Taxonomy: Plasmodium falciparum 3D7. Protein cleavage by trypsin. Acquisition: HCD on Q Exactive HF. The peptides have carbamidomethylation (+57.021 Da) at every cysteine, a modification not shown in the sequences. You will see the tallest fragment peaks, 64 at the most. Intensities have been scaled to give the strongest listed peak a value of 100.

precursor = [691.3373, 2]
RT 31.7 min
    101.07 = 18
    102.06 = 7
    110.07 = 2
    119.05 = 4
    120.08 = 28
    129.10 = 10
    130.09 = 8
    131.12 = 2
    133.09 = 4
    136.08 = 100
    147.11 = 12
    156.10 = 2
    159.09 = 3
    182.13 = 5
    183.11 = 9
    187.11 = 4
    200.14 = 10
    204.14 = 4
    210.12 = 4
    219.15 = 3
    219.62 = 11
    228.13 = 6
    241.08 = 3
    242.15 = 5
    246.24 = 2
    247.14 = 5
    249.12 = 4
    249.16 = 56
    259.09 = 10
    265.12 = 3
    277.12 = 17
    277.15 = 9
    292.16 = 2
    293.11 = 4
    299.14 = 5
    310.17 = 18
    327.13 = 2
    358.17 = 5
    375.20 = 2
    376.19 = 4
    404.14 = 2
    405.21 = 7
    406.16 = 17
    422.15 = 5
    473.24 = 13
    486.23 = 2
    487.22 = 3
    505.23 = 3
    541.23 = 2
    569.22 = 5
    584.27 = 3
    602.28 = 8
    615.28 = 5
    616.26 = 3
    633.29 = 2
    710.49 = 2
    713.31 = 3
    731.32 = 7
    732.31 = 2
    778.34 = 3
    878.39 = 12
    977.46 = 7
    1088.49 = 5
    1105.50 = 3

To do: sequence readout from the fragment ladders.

The precursor m/z of 691.3373 at charge 2+ translates to a neutral mass of 1380.660 Da.

y fragments, read from the C-terminus, starting with one water and one proton (19.018):
y1 147.11: +128.09 = K
y2 310.17: +163.06 = Y
y3 473.24: +163.07 = Y
y4 602.28: +129.04 = E
y5 731.32: +129.04 = E
y6 878.39: +147.07 = F
y7 977.46: +99.07 = V
MH+ minus the last y ion: 404.21 = an unresolved gap

b series, read from the N-terminus, beginning at a proton (1.007):
b2 277.15: +276.14 = tentatively L/I + Y, order unknown
b3 405.21: +128.06 = Q

Result: {276.14}QVFEEYYK, incomplete where a mass is shown.

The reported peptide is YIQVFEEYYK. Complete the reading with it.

276.14 Da is YI, whose residues add up to 276.147.
Total: 1380.660 Da calculated, 1380.660 Da from the precursor.

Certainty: 99%
Marked peaks: 136.08 is Y immonium | 249.16 is a2 | 120.08 is F immonium | 101.07 is Q immonium | 310.17 is y2 | 277.12 is int. FE | 406.16 is int. FEE | 473.24 is y3 | 878.39 is y6 | 147.11 is y1 | 129.10 is y1-H2O | 200.14 is int. QV-CO | 259.09 is int. EE | 277.15 is b2 | 602.28 is y4 | 130.09 is y1-NH3 | 731.32 is y5 | 405.21 is b3 | 977.46 is y7 | 102.06 is E immonium | 228.13 is int. QV | 422.15 is int. EEY | 569.22 is int. FEEY | 242.15 is int. IQ | 358.17 is int. VFE-H2O | 247.14 is int. VF | 1088.49 is y8-NH3 | 299.14 is int. YY-CO | 249.12 is int. FE-CO | 293.11 is int. EY | 376.19 is int. VFE | 505.23 is int. VFEE | 584.27 is y4-H2O | 713.31 is y5-H2O | 219.15 is int. VF-CO | 241.08 is int. EE-H2O | 265.12 is int. EY-CO | 404.14 is int. EEY-H2O | 292.16 is y2-H2O | 375.20 is int. QVF | 327.13 is int. YY